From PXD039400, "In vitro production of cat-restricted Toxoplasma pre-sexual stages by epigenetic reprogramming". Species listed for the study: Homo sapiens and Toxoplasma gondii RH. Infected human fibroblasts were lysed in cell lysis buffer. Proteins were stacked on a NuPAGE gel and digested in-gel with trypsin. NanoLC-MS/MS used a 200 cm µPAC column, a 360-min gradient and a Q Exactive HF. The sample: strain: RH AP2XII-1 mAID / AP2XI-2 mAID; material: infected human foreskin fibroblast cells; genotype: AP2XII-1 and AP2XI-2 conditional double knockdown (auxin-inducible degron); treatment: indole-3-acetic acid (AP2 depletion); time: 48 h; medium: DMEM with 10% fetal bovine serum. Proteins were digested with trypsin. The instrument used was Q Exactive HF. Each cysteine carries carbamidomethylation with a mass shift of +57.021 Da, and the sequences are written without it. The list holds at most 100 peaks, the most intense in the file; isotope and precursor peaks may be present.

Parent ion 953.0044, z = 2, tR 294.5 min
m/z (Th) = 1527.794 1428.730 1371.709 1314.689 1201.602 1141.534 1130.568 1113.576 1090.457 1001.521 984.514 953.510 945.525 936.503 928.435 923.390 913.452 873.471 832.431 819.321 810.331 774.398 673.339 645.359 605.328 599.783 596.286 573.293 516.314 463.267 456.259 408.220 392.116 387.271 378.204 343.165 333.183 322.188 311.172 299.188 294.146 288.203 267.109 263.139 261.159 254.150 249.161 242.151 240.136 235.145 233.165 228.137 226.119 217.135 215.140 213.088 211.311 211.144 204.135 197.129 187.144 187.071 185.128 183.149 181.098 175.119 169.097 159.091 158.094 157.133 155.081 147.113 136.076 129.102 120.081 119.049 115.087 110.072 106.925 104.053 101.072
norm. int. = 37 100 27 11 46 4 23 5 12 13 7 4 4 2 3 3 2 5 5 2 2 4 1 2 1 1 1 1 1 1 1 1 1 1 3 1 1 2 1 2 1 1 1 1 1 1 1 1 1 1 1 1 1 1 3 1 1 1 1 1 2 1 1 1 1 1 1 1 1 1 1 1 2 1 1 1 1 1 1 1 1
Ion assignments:
175.119: y1 +R
288.203: y2 +L
387.271: y3 +V
516.314: y4 +E
645.359: y5 +E
774.398: y6 +E
873.471: y7 +V
1001.521: y8 +Q
1130.568: y9 +E
1201.602: y10 +A
1314.689: y11 +L
1371.709: y12 +G
1428.730: y13 +G
1527.794: y14 +V
215.140: b2 +TL
378.204: b3 +Y
158.094: y1-NH3
984.514: y8-NH3
197.129: b2-H2O
573.293: b6-H2O
1113.576: b11-H2O
187.144: a2
157.133: internal-LA-CO
185.128: internal-LA
235.145: internal-YV-CO
242.151: internal-GLA
263.139: internal-YV
101.072: imm(Q)
136.076: imm(Y)
Interpretation: TLYVGGLAEQVEEEVLR
Assignment confidence: 99%
Other candidates: nothing close
Formula: C84H137N21O29
Monoisotopic mass: 1903.9891 Da
Bond coverage: 15 of 16
Protein match: Peptidyl-prolyl cis-trans isomerase E, putative (BN1205_015750, B9PH35)
Observed mass: 1903.994 Da